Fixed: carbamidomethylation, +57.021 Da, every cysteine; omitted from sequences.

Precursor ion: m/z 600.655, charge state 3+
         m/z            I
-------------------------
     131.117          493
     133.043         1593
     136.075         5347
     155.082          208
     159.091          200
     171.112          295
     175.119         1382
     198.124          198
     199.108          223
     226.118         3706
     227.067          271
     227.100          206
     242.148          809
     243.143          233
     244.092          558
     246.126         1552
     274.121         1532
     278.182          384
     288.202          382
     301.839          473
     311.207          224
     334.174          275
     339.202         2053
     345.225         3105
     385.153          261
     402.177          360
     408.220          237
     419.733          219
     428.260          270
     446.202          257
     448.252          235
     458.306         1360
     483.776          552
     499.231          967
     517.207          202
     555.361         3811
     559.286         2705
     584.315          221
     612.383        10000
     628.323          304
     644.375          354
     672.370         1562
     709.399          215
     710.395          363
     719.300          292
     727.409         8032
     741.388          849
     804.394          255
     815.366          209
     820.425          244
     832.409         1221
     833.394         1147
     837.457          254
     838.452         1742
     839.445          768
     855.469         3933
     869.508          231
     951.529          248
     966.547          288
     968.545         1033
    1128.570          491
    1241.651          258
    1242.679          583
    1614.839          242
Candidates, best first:
* IGYPQLCLQDGPLGIR | very strong
PTMs: only the fixed ones | Formula: C80H130N22O23S | Theoretical neutral mass: 1798.9400 Da | Matched intensity: 86% | Protein match: Beta-glucosidase cel3A (SMACR_05638, A0A8S8ZIP8) | Residues: 77-92 | Peptide ends: one end was not made by the enzyme | Order not fixed by the main ion series: I1-G2, P4-Q5
Peak assignments: 133.043 (imm. C(cam)), 136.075 (imm. Y), 155.082 (internal GP), 171.112 (b2), 175.119 (y1), 198.124 (internal PQ-28), 226.118 (internal PQ), 242.148 (internal QL), 244.092 (internal QD), 246.126 (internal LC-28), 274.121 (internal LC), 278.182 (y5^2), 288.202 (y2), 334.174 (b3), 339.202 (internal PQL), 345.225 (y3), 402.177 (internal QLC), 446.202 (internal GYPQ), 458.306 (y4), 499.231 (internal PQLC), 517.207 (internal CLQD), 555.361 (y5), 559.286 (b5), 612.383 (y6), 644.375 (a6), 672.370 (b6), 709.399 (y7-18), 727.409 (y7), 815.366 (b7-17), 832.409 (b7), 837.457 (y8-18), 838.452 (y8-17), 855.469 (y8), 951.529 (y9-17), 968.545 (y9), 1128.570 (y10), 1241.651 (y11)

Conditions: The sample is from Sordaria macrospora. Sample conditions: strain: R19027 (wild type); genotype: wild type; genome: PRJNA391581; material: mycelium; time: 7 days; medium: BMM liquid medium; method: trypsin digestion, pH 8. The protease here was trypsin.